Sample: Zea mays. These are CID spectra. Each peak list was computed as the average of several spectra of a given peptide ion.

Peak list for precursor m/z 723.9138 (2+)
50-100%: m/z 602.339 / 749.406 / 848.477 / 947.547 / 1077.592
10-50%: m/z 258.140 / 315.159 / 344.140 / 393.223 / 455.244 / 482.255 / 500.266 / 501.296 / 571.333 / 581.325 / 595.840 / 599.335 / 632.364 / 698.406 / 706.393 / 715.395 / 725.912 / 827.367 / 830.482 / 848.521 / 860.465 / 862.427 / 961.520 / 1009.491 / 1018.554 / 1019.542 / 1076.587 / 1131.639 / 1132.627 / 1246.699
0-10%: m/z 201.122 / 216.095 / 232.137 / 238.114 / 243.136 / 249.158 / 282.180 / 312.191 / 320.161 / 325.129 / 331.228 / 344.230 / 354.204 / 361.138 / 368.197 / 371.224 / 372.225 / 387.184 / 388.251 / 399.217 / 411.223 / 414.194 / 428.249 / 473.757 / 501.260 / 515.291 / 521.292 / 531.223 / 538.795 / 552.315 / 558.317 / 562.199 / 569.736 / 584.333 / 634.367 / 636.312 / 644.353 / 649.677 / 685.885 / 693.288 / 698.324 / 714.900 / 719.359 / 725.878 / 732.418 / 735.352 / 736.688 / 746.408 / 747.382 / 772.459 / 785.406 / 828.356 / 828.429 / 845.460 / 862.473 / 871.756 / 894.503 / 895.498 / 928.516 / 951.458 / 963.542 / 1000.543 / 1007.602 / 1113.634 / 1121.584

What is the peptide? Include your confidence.
1) SLGLEVVFTPTGVK: 99%

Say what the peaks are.
201.122 (b2), 243.136 (internal-LE), 258.140 (b3), 371.224 (b4), 399.217 (internal-GLEV), 482.255 (b5-H2O), 500.266 (b5), 501.260 (b5+i), 501.296 (y5), 538.795 (y10^2), 571.333 (a6), 581.325 (b6-H2O), 584.333 (y6-H2O), 599.335 (b6), 602.339 (y6), 698.406 (b7), 714.900 (precursor-H2O^2), 715.395 (precursor-NH3^2), 749.406 (y7), 830.482 (y8-H2O), 845.460 (b8), 848.477 (y8), 928.516 (b9-H2O), 947.547 (y9), 1076.587 (y10), 1246.699 (y12)

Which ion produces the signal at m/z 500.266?
m/z 500.266 is identified as b5, representing the first 5 residues (SLGLE), charge 1+.

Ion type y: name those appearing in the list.
y5, y6, y7, y8, y9, y10 and y12.

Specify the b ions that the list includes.
b2, b3, b4, b5, b6, b7 and b8.